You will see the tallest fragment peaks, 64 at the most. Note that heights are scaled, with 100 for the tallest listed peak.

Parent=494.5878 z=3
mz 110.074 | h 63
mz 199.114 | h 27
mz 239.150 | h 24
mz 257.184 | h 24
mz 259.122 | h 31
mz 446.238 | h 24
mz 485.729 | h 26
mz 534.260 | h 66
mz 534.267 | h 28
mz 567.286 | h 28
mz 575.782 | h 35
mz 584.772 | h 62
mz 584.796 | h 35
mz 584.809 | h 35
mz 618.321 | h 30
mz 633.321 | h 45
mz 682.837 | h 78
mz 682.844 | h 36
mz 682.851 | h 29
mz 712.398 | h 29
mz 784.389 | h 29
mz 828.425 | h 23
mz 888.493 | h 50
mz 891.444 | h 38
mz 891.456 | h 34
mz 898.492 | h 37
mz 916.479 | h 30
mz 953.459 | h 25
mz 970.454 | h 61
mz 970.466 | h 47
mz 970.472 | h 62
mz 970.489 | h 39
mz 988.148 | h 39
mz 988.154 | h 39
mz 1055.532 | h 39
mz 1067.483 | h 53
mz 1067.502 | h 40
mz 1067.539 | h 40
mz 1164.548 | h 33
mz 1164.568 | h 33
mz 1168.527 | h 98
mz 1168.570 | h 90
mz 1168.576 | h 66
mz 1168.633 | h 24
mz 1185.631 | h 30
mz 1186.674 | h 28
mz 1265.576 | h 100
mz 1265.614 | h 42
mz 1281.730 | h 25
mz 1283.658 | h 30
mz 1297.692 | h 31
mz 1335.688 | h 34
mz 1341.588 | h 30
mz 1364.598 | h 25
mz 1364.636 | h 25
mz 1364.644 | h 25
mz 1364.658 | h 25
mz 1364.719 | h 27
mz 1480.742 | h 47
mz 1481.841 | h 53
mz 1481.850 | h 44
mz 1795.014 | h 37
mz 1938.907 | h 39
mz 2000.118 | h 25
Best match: TPWLRDFHDPVV (confidence 90%)
Formula: C70H100N18O18 | Theoretical neutral mass: 1480.7463 Da | Precursor error: -3.2 ppm | Backbone bonds with an ion: 6 of 11 | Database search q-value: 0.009 | Protein match: CMRF35-like molecule 8 (CD300A, Q9UGN4) | Order not fixed by the main ion series: T1-P2, W3-R5, D6-F7, H8-D9
Peak labels:
828.425: y7
1283.658: y10
199.114: b2
916.479: b7
1168.570: b9
584.772: b9²⁺
1265.614: b10
633.321: b10²⁺
1364.658: b11
682.844: b11²⁺
898.492: b7-H2O
575.782: b9-H2O²⁺
110.074: Imm-H

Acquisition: Biological source: Homo sapiens. Sample conditions: run type: fraction series; strain: IHW09004; material: HLA-homozygous B lymphoblastoid cells; medium: RPMI with 15% fetal bovine serum and sodium pyruvate; extract: HLA-DQ-bound peptides (SPVL3 antibody affinity eluate); fraction: RP-HPLC fraction 24. Take into account that no protease digestion was applied to these peptides. Mass spectrometer used: TripleTOF 5600.